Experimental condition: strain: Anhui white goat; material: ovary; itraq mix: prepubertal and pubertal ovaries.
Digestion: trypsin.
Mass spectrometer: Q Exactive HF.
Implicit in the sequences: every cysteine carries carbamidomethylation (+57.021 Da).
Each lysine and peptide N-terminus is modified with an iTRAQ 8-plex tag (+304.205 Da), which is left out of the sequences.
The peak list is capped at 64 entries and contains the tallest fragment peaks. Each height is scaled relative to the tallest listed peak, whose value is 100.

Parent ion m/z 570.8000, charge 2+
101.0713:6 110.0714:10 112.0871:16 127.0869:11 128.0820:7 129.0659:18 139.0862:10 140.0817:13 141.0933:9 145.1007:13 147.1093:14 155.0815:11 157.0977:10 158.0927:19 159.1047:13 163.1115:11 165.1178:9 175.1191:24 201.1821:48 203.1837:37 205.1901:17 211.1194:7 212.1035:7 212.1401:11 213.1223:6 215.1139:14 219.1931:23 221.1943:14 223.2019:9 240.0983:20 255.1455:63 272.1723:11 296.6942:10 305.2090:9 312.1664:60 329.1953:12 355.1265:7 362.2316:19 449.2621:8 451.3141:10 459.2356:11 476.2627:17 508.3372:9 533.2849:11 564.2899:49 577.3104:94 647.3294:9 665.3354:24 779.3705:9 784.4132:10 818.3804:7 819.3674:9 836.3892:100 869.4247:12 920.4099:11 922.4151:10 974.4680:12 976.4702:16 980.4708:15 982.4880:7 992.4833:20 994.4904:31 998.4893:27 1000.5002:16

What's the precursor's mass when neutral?
Neutral mass = 2 × (m/z − 1.00728) = 1139.585 Da.

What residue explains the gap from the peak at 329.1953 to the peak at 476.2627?
The residue mass of phenylalanine (F) is 147.0684, which matches the gap of 147.0674.

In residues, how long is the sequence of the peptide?
Residue count: 8.

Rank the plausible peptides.
GSDTFGPR 0.99

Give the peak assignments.
* 112.0871 = imm R-NH3
* 158.0927 = y1-NH3
* 175.1191 = y1
* 255.1455 = y2-NH3
* 272.1723 = y2
* 312.1664 = y3-NH3
* 329.1953 = y3
* 362.2316 = b1
* 449.2621 = b2
* 459.2356 = y4-NH3
* 476.2627 = y4
* 564.2899 = b3
* 577.3104 = y5
* 647.3294 = b4-H2O
* 665.3354 = b4
* 779.3705 = y7
* 869.4247 = b6

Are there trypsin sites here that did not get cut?
Zero.

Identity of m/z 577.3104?
The ion at m/z 577.3104 is y5, corresponding to the last 5 residues (TFGPR), charge 1+.

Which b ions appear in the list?
b1, b2, b3, b4 and b6.